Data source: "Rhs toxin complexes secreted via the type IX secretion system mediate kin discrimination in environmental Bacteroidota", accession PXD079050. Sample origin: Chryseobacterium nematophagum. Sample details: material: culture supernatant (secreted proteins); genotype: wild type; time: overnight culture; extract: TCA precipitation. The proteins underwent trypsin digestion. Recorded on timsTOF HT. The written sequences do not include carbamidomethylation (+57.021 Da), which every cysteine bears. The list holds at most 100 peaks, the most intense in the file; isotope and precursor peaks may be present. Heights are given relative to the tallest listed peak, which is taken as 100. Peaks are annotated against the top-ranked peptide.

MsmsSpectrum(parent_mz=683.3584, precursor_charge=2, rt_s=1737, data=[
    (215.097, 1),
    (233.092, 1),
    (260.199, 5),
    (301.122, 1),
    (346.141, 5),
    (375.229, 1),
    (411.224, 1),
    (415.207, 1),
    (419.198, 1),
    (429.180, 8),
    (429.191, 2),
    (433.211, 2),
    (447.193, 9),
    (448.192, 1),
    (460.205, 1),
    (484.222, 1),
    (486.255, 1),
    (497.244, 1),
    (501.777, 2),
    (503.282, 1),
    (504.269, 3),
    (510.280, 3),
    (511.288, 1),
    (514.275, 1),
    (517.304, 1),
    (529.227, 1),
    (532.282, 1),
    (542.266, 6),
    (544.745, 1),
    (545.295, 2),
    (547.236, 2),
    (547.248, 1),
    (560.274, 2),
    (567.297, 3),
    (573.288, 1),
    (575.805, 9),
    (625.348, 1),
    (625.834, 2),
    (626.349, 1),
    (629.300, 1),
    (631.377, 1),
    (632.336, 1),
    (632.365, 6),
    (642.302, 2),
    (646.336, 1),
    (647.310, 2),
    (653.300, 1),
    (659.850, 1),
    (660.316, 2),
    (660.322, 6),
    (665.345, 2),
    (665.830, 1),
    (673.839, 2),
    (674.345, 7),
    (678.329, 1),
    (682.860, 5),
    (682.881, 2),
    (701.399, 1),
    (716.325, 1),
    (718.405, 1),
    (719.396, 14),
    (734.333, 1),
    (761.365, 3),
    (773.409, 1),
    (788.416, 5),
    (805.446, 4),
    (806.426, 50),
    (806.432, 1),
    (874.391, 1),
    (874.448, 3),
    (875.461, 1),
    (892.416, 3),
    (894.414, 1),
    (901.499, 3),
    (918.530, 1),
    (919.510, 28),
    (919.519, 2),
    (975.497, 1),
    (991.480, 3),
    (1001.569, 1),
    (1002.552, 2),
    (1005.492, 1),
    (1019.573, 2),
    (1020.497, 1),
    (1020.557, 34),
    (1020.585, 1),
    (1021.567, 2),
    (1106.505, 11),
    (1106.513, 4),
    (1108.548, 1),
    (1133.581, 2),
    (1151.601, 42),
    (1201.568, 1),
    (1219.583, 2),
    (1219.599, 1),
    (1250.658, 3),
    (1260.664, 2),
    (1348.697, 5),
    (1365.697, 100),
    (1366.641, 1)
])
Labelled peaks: 260.199 [y2 +LK]; 375.229 [y3 +N(deam)]; 504.269 [y4 +E]; 632.365 [y5 +K]; 719.396 [y6 +S]; 806.426 [y7 +S]; 919.510 [y8 +I]; 1020.557 [y9 +T]; 1151.601 [y10 +M]; 1250.658 [y11 +V]; 625.834 [y11++]; 346.141 [b3 +DVM]; 447.193 [b4 +T]; 560.274 [b5 +I]; 647.310 [b6 +S]; 734.333 [b7 +S]; 991.480 [b9 +KE]; 1106.505 [b10 +N(deam)]; 1219.583 [b11 +L]; 486.255 [y4-H2O]; 788.416 [y7-H2O]; 901.499 [y8-H2O]; 1002.552 [y9-H2O]; 501.777 [y9-H2O++]; 1133.581 [y10-H2O]; 567.297 [y10-H2O++]; 429.180 [b4-H2O]; 542.266 [b5-H2O]; 629.300 [b6-H2O]; 716.325 [b7-H2O]; 544.745 [b10-H2O++]; 1201.568 [b11-H2O]; 419.198 [a4]; 532.282 [a5]; 674.345 [prec-H2O++]; 1365.697 [prec]; 433.211 [int MTIS]; 460.205 [int SKEN(deam)]; 448.192 [b4 iso1]; 1021.567 [y9 iso1]
Best hit: DVMTISSKEN(deam)LK
Conf.: secure, 99%
Mods: deamidation on N10; Chemical formula: C57H100N14O22S; Error: +12.1 ppm; Matched intensity: 78%; Observed mass: 1364.702 Da